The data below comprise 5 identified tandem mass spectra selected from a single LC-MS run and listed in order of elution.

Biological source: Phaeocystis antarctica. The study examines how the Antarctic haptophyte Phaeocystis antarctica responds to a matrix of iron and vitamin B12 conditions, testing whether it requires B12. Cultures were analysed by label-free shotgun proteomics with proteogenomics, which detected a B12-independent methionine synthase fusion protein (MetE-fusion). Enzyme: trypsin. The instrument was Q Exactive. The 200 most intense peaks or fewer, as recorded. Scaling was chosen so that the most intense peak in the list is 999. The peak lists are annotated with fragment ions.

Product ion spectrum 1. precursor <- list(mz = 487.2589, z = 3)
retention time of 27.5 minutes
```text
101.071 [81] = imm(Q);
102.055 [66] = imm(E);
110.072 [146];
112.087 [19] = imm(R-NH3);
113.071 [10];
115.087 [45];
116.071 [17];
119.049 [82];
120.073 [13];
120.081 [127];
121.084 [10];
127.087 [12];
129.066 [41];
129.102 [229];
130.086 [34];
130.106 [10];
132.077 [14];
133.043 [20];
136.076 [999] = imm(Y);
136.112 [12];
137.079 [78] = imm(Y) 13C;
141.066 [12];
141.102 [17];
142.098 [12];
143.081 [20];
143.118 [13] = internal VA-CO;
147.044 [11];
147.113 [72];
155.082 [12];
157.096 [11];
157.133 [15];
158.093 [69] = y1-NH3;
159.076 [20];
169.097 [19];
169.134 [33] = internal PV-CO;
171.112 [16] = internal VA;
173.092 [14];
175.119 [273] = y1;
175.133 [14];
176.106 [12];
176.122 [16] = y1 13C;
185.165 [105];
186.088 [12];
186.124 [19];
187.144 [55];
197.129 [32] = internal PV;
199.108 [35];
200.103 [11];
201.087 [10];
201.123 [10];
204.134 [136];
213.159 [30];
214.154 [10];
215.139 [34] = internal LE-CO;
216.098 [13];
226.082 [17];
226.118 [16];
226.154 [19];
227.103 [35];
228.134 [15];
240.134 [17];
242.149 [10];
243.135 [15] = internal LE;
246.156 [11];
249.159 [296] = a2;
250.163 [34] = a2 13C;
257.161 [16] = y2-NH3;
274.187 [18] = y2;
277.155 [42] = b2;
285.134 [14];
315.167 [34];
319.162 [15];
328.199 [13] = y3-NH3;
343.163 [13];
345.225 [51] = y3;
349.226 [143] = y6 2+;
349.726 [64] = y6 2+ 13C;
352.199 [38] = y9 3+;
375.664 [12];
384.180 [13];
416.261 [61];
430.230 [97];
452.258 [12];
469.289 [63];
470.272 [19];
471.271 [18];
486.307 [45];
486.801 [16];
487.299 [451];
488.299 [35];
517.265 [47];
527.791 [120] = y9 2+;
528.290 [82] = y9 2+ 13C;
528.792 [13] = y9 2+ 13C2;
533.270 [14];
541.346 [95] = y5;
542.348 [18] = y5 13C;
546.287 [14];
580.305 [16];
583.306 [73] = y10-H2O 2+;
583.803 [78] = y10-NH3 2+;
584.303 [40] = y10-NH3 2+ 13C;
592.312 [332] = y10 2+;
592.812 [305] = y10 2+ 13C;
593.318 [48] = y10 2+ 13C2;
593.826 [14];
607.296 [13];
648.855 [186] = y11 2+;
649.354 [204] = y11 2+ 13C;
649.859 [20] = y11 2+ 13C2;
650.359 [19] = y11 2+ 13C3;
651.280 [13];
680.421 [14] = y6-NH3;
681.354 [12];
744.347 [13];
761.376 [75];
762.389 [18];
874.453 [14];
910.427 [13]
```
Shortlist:
#1 YLENQDRPVAVR, 99%
Chemical formula: C63H102N20O20; Calculated monoisotopic mass: 1458.7579 Da

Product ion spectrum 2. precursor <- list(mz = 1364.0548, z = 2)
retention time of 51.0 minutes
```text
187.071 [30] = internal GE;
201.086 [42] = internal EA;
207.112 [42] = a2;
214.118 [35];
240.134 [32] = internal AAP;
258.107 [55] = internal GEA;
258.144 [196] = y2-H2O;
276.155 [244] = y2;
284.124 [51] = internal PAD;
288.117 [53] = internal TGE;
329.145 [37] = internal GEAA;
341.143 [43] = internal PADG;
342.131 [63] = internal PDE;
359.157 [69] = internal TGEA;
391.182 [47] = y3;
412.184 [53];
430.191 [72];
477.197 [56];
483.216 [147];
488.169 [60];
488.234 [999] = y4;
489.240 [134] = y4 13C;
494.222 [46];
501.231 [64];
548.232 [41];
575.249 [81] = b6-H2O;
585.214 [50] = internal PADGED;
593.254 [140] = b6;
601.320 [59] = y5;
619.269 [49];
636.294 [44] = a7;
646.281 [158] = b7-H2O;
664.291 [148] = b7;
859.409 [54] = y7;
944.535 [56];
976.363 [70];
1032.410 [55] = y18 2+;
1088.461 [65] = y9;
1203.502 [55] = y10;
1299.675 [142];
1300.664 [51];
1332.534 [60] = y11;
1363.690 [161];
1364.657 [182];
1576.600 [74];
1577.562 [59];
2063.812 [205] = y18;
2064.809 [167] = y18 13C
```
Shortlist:
#1 AYTGEAAPADGEDFEDNDEEIPDEK, 90%
Chemical formula: C114H163N27O51; Calculated monoisotopic mass: 2726.0991 Da

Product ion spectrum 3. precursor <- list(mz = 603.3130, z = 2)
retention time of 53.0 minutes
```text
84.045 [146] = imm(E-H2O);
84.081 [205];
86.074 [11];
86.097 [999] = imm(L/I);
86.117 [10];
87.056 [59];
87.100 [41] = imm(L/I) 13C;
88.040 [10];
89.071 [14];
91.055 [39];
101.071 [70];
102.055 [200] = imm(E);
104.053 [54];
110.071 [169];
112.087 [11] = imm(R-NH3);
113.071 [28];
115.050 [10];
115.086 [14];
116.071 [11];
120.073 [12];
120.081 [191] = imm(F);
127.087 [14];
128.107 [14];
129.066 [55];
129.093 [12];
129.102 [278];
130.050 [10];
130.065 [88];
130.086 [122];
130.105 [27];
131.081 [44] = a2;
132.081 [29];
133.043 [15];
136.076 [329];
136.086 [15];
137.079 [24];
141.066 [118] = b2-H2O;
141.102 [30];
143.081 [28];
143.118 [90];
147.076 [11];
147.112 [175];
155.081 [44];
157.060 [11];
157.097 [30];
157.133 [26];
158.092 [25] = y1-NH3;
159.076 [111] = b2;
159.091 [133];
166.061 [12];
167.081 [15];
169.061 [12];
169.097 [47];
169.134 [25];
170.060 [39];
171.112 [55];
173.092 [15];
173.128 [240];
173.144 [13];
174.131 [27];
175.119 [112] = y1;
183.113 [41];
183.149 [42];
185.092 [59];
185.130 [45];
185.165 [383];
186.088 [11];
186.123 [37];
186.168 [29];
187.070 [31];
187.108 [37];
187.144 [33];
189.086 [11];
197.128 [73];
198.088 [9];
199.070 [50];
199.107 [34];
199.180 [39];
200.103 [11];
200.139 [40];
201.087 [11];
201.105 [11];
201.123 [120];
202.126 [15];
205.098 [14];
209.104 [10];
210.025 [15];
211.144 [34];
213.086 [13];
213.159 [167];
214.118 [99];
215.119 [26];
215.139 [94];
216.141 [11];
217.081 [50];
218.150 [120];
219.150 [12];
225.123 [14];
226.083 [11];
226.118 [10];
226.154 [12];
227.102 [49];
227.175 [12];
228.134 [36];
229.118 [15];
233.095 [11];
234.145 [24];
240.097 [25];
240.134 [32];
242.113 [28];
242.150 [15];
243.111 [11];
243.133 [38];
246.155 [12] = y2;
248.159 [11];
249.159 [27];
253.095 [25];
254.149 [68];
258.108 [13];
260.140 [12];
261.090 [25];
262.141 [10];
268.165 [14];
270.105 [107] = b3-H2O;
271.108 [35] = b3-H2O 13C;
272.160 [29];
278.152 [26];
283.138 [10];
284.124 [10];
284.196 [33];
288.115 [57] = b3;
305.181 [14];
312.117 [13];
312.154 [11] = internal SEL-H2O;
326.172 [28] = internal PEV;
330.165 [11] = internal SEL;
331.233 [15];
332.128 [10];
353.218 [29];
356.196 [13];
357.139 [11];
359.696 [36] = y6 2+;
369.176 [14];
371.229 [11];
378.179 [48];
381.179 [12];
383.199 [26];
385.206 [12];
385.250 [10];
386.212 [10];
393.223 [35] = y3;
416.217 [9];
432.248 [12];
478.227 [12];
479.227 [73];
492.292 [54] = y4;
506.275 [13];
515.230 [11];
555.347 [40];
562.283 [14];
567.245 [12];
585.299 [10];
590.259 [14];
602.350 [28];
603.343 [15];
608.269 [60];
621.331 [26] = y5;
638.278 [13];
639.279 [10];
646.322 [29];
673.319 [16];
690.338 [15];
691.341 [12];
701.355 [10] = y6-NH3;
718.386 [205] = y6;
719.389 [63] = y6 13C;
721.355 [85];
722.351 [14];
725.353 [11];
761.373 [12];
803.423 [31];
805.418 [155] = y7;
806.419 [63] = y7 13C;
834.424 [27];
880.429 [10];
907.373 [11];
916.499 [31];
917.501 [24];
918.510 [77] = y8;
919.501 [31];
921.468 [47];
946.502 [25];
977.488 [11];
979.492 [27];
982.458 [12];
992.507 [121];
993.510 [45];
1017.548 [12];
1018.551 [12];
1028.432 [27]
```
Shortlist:
#1 ASELSPEVFAR, 99%
Chemical formula: C53H84N14O18; Calculated monoisotopic mass: 1204.6088 Da
Likely co-fragmented peptide: VIASLLETC[Carbamidomethyl]AK [z=2] - 147.112: y1, 213.159: b2, 218.150: y2, 284.196: b3, 371.229: b4, 378.179: y3, 479.227: y4, 608.269: y5, 721.355: y6, 921.468: y8, 992.507: y9

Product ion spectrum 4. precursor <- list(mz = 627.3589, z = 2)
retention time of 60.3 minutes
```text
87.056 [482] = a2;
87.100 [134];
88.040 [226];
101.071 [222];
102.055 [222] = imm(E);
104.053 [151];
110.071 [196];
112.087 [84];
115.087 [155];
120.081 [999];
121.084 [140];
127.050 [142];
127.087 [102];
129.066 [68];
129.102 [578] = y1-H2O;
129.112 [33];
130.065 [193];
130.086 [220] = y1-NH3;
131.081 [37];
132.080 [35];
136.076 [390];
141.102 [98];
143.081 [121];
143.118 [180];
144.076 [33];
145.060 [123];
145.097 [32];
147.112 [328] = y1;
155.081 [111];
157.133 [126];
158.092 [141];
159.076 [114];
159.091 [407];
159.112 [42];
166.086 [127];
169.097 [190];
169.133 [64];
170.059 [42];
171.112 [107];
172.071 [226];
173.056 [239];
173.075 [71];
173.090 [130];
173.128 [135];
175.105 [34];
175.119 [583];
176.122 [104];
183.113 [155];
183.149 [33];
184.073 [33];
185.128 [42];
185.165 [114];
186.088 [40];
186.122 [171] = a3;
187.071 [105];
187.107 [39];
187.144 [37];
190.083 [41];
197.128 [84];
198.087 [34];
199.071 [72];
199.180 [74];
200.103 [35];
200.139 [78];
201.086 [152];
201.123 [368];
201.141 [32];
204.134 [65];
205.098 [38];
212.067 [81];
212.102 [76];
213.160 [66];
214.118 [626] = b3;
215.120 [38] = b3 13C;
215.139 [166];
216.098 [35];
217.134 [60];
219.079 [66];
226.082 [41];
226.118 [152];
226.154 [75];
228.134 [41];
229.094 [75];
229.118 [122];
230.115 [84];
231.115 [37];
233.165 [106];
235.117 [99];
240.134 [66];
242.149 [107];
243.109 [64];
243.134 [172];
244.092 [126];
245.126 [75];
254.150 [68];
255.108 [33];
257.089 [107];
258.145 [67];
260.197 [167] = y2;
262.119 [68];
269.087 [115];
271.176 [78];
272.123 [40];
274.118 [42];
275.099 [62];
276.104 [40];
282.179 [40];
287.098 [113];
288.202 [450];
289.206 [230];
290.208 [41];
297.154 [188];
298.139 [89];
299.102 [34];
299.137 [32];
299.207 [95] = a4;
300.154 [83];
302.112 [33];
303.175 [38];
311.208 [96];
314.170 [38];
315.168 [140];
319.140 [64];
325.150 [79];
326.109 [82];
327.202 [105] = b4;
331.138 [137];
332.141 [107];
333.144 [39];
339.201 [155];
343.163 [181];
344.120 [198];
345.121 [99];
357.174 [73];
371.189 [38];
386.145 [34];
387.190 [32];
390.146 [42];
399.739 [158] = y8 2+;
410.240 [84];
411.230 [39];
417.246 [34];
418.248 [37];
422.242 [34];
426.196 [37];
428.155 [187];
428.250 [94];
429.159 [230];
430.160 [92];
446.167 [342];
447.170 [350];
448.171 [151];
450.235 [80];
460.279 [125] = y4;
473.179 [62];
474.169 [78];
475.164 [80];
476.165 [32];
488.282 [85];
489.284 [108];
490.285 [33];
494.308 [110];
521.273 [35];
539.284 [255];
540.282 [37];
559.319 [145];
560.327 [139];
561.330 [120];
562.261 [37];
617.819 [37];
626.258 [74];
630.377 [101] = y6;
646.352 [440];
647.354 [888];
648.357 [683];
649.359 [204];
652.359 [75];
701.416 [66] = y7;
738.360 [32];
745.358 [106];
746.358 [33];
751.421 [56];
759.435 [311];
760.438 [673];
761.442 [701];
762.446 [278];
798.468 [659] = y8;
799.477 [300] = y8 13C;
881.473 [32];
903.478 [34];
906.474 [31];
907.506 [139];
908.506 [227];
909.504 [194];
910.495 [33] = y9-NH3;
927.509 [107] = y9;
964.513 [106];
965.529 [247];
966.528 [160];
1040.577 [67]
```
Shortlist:
#1 GGVLEPAGIAEIK, 99%
Chemical formula: C56H96N14O18; Calculated monoisotopic mass: 1252.7027 Da

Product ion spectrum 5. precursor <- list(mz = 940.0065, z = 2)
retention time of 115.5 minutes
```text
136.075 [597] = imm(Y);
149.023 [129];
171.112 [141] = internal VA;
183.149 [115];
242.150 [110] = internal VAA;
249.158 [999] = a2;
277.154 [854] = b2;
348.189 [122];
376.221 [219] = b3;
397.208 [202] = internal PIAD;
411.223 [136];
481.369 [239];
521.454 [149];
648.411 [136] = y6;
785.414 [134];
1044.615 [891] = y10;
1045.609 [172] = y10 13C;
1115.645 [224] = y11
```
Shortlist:
#1 YIVAADMAPIADVFAALK, 90%
Chemical formula: C88H139N19O24S; Calculated monoisotopic mass: 1877.9961 Da